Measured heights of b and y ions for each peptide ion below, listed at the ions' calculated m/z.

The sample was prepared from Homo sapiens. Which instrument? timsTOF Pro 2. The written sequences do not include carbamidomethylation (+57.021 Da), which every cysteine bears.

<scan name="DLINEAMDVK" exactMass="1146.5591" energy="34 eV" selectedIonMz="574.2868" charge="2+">
<data>
  <Peak mz="919.455" intensity="85" ann="y8"/>
  <Peak mz="806.371" intensity="43" ann="y7"/>
  <Peak mz="692.328" intensity="55" ann="y6"/>
  <Peak mz="563.286" intensity="91" ann="y5"/>
  <Peak mz="492.249" intensity="75" ann="y4"/>
  <Peak mz="361.208" intensity="65" ann="y3"/>
  <Peak mz="246.181" intensity="100" ann="y2"/>
  <Peak mz="229.118" intensity="87" ann="b2"/>
</data>
</scan>

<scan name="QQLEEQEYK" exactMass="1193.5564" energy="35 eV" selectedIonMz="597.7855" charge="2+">
<data>
  <Peak mz="938.447" intensity="46" ann="y7"/>
  <Peak mz="825.362" intensity="43" ann="y6"/>
  <Peak mz="696.320" intensity="58" ann="y5"/>
  <Peak mz="439.219" intensity="48" ann="y3"/>
  <Peak mz="310.176" intensity="100" ann="y2"/>
</data>
</scan>

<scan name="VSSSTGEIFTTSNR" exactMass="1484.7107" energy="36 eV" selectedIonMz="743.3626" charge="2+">
<data>
  <Peak mz="1386.650" intensity="39" ann="y13"/>
  <Peak mz="1299.618" intensity="34" ann="y12"/>
  <Peak mz="1212.585" intensity="20" ann="y11"/>
  <Peak mz="1125.553" intensity="54" ann="y10"/>
  <Peak mz="1024.506" intensity="100" ann="y9"/>
  <Peak mz="967.484" intensity="49" ann="y8"/>
  <Peak mz="838.442" intensity="38" ann="y7"/>
  <Peak mz="761.368" intensity="34" ann="b8"/>
  <Peak mz="725.358" intensity="33" ann="y6"/>
  <Peak mz="648.284" intensity="35" ann="b7"/>
  <Peak mz="578.289" intensity="81" ann="y5"/>
  <Peak mz="477.242" intensity="55" ann="y4"/>
  <Peak mz="462.219" intensity="68" ann="b5"/>
  <Peak mz="376.194" intensity="30" ann="y3"/>
</data>
</scan>

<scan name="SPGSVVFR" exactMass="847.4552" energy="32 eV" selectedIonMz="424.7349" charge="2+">
<data>
  <Peak mz="761.430" intensity="45" ann="y7"/>
  <Peak mz="674.351" intensity="61" ann="b7"/>
  <Peak mz="664.378" intensity="89" ann="y6"/>
  <Peak mz="607.356" intensity="54" ann="y5"/>
  <Peak mz="520.324" intensity="37" ann="y4"/>
  <Peak mz="421.256" intensity="39" ann="y3"/>
  <Peak mz="322.187" intensity="55" ann="y2"/>
  <Peak mz="242.114" intensity="100" ann="b3"/>
</data>
</scan>

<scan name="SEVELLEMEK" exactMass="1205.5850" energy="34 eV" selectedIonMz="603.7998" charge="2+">
<data>
  <Peak mz="990.518" intensity="31" ann="y8"/>
  <Peak mz="891.449" intensity="52" ann="y7"/>
  <Peak mz="800.404" intensity="67" ann="b7"/>
  <Peak mz="762.407" intensity="100" ann="y6"/>
  <Peak mz="671.361" intensity="10" ann="b6"/>
  <Peak mz="649.323" intensity="61" ann="y5"/>
  <Peak mz="536.238" intensity="83" ann="y4"/>
  <Peak mz="407.196" intensity="65" ann="y3"/>
  <Peak mz="316.150" intensity="68" ann="b3"/>
  <Peak mz="276.155" intensity="48" ann="y2"/>
  <Peak mz="217.082" intensity="76" ann="b2"/>
</data>
</scan>

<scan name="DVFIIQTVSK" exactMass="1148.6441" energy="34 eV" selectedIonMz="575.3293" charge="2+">
<data>
  <Peak mz="935.556" intensity="15" ann="y8"/>
  <Peak mz="788.488" intensity="32" ann="y7"/>
  <Peak mz="675.404" intensity="100" ann="y6"/>
  <Peak mz="562.320" intensity="12" ann="y5"/>
  <Peak mz="475.255" intensity="15" ann="b4"/>
  <Peak mz="434.261" intensity="45" ann="y4"/>
  <Peak mz="362.171" intensity="35" ann="b3"/>
  <Peak mz="333.213" intensity="17" ann="y3"/>
  <Peak mz="215.103" intensity="19" ann="b2"/>
</data>
</scan>

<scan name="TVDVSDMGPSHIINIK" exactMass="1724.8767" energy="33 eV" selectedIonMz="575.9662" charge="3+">
<data>
  <Peak mz="1311.673" intensity="36" ann="y12"/>
  <Peak mz="1224.641" intensity="14" ann="y11"/>
  <Peak mz="1109.614" intensity="7" ann="y10"/>
  <Peak mz="978.573" intensity="33" ann="y9"/>
  <Peak mz="921.552" intensity="64" ann="y8"/>
  <Peak mz="824.499" intensity="33" ann="y7"/>
  <Peak mz="812.922" intensity="32" ann="y15^2"/>
  <Peak mz="763.388" intensity="100" ann="y14^2"/>
  <Peak mz="737.467" intensity="46" ann="y6"/>
  <Peak mz="705.874" intensity="62" ann="y13^2"/>
  <Peak mz="656.340" intensity="69" ann="y12^2"/>
  <Peak mz="617.278" intensity="35" ann="b6"/>
  <Peak mz="612.824" intensity="47" ann="y11^2"/>
  <Peak mz="600.408" intensity="25" ann="y5"/>
  <Peak mz="489.790" intensity="55" ann="y9^2"/>
  <Peak mz="487.324" intensity="53" ann="y4"/>
  <Peak mz="461.279" intensity="75" ann="y8^2"/>
  <Peak mz="374.240" intensity="53" ann="y3"/>
  <Peak mz="316.150" intensity="87" ann="b3"/>
</data>
</scan>

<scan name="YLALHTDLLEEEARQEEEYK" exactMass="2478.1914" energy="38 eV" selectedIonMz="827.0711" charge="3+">
<data>
  <Peak mz="1427.705" intensity="36" ann="b12"/>
  <Peak mz="1102.029" intensity="98" ann="y18^2"/>
  <Peak mz="1085.519" intensity="59" ann="b18^2"/>
  <Peak mz="1066.511" intensity="22" ann="y17^2"/>
  <Peak mz="1009.969" intensity="100" ann="y16^2"/>
  <Peak mz="890.915" intensity="38" ann="y14^2"/>
  <Peak mz="827.925" intensity="82" ann="b14^2"/>
  <Peak mz="825.362" intensity="38" ann="y6"/>
  <Peak mz="655.797" intensity="84" ann="y10^2"/>
  <Peak mz="649.835" intensity="72" ann="b11^2"/>
  <Peak mz="598.335" intensity="37" ann="b5"/>
  <Peak mz="591.275" intensity="95" ann="y9^2"/>
  <Peak mz="568.261" intensity="76" ann="y4"/>
  <Peak mz="348.192" intensity="47" ann="b3"/>
  <Peak mz="310.176" intensity="72" ann="y2"/>
  <Peak mz="277.155" intensity="97" ann="b2"/>
</data>
</scan>